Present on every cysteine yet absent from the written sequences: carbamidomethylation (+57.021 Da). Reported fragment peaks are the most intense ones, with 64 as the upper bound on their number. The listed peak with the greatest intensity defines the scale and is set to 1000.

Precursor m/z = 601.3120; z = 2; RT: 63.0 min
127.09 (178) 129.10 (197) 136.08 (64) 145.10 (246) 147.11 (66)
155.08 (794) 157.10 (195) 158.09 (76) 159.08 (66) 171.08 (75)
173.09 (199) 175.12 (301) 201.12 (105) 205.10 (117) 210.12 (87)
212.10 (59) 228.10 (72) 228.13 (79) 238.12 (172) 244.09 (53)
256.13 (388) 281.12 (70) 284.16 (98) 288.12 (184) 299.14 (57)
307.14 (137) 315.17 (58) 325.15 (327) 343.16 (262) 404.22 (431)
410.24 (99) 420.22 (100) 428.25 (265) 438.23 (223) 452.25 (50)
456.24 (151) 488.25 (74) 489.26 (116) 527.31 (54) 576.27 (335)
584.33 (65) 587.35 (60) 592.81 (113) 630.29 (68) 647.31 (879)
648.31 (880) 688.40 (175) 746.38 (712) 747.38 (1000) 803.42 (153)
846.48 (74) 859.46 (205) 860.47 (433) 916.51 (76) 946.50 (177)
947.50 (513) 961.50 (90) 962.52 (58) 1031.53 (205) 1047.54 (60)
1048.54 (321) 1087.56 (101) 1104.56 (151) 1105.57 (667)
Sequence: PGTSLVAGDQTR
Confidence: 99%
Mods: none
Chemical formula: C49H84N16O19
Theoretical neutral mass: 1200.6099 Da
Error: -0.3 ppm
Explained intensity: 47%
Cleavages seen: 9 of 11
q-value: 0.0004
Source protein: TRAP dicarboxylate transporter, DctP subunit (Rmet_1150, Q1LP90)
Position in protein: 70-81
Protein's organism: Cupriavidus metallidurans
Neutral mass: 1200.609 Da
Cleavage: one end was not made by the enzyme
Residues the ladder does not order: G8-D9, Q10-T11
Ions assigned:
127.09 (178)[a2] 129.10 (197)[?] 136.08 (64)[?] 145.10 (246)[?] 147.11 (66)[?]
155.08 (794)[b2] 157.10 (195)[?] 158.09 (76)[y1-NH3] 159.08 (66)[internal-GT] 171.08 (75)[?]
173.09 (199)[?] 175.12 (301)[y1] 201.12 (105)[internal-SL] 205.10 (117)[?] 210.12 (87)[?]
212.10 (59)[?] 228.10 (72)[?] 228.13 (79)[a3] 238.12 (172)[b3-H2O] 244.09 (53)[internal-DQ]
256.13 (388)[b3] 281.12 (70)[?] 284.16 (98)[?] 288.12 (184)[?] 299.14 (57)[?]
307.14 (137)[?] 315.17 (58)[a4] 325.15 (327)[b4-H2O] 343.16 (262)[b4] 404.22 (431)[y3]
410.24 (99)[?] 420.22 (100)[?] 428.25 (265)[a5] 438.23 (223)[b5-H2O] 452.25 (50)[?]
456.24 (151)[b5] 488.25 (74)[?] 489.26 (116)[?] 527.31 (54)[?] 576.27 (335)[y5]
584.33 (65)[?] 587.35 (60)[?] 592.81 (113)[?] 630.29 (68)[y6-NH3] 647.31 (879)[y6]
648.31 (880)[?] 688.40 (175)[?] 746.38 (712)[y7] 747.38 (1000)[?] 803.42 (153)[?]
846.48 (74)[?] 859.46 (205)[y8] 860.47 (433)[?] 916.51 (76)[?] 946.50 (177)[y9]
947.50 (513)[?] 961.50 (90)[?] 962.52 (58)[?] 1031.53 (205)[?] 1047.54 (60)[y10]
1048.54 (321)[?] 1087.56 (101)[?] 1104.56 (151)[y11] 1105.57 (667)[?]

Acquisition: Species sampled: Cupriavidus metallidurans CH34. Protease used: trypsin. The measurements used Orbitrap Exploris 480 as the mass spectrometer and HCD for fragmentation.